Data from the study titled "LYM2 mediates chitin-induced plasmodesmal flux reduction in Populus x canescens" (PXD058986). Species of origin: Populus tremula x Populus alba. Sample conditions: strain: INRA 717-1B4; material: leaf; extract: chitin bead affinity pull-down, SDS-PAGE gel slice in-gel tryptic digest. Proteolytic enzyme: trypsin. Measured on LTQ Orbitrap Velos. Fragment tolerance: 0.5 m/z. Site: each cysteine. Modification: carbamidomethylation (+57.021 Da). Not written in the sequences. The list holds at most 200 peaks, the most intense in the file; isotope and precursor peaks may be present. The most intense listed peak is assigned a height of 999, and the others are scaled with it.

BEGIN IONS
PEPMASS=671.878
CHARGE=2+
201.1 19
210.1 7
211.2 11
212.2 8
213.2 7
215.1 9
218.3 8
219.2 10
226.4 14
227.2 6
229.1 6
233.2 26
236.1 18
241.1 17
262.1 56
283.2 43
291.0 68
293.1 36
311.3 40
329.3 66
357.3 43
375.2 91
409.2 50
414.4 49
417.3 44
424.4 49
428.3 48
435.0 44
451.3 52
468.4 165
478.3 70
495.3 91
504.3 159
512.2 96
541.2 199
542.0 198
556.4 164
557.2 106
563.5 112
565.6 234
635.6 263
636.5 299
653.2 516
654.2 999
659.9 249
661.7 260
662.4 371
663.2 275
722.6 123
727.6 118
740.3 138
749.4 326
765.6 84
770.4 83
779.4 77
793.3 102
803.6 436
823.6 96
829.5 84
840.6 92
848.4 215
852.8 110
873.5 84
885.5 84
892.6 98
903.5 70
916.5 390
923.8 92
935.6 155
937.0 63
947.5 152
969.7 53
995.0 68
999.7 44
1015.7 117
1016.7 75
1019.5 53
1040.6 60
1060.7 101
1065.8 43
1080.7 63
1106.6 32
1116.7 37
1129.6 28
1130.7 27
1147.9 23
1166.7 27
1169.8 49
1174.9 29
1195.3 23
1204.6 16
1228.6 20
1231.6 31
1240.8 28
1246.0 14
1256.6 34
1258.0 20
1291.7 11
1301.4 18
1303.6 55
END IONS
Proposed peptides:
1) NPAIVVGAGLFER, 0.85
Modifications: none
Formula: C61H99N17O17
Calculated mass: 1341.7405 Da
Bond coverage: 7 of 12
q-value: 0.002
Precursor neutral mass: 1341.741 Da
Order not shown by the fragments: N1-A3, G7-A8, F11-R13
Labelled peaks:
283.2 b3
375.2 y7++
451.3 y3
478.3 b5-NH3
495.3 b5
662.4 p-H2O++
722.6 b8
749.4 y7
779.4 b9
848.4 y8
892.6 b10
947.5 y9
1060.7 y10